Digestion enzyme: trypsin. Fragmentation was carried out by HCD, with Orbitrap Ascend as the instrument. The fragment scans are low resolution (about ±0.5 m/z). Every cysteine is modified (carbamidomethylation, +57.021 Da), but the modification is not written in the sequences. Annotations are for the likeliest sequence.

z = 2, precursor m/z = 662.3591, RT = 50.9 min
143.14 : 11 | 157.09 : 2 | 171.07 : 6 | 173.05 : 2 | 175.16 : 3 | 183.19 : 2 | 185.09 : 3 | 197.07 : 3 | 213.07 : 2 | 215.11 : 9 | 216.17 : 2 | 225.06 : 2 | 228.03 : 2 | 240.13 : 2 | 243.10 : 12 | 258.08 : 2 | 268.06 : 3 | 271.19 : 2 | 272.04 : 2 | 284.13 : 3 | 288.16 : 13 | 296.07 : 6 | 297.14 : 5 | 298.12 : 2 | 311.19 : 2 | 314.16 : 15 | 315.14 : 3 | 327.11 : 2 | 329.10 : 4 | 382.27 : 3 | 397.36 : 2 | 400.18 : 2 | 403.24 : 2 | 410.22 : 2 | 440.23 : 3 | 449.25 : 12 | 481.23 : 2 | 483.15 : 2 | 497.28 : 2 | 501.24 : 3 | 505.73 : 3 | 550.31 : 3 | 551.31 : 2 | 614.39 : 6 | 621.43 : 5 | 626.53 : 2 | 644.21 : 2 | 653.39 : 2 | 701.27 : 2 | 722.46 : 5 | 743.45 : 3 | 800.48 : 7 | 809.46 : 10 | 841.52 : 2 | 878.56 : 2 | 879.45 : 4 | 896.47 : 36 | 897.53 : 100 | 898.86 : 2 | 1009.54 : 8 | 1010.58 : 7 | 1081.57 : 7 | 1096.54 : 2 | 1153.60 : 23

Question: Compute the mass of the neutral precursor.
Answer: It comes to 1322.704 Da, via (m/z − 1.00728) × 2.

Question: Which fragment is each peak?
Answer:
- 897.53: y(8)
- 896.47: a(9)
- 314.16: b(3)
- 449.25: y(8)²⁺
- 243.10: b(2)
- 215.11: a(2)
- 1081.57: y(10)
- 800.48: y(7)
- 296.07: b(3)-H2O
- 614.39: y(5)
- 879.45: y(8)-H2O
- 185.09: y(1)
- 505.73: y(9)²⁺
- 501.24: y(4)
- 382.27: y(3)-H2O
- 743.45: y(6)
- 400.18: y(3)

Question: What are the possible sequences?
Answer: ELALPGELTQSR(+10)
Assignment confidence: very high

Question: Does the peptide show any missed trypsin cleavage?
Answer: None were missed.

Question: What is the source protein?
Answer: Vacuolar protein sorting-associated protein 26A (VPS26A, O75436), residues 94 to 105.

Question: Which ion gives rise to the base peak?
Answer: The peak at m/z 897.53 is assigned to y(8), which represents the last 8 residues (PGELTQSR), charge 1+.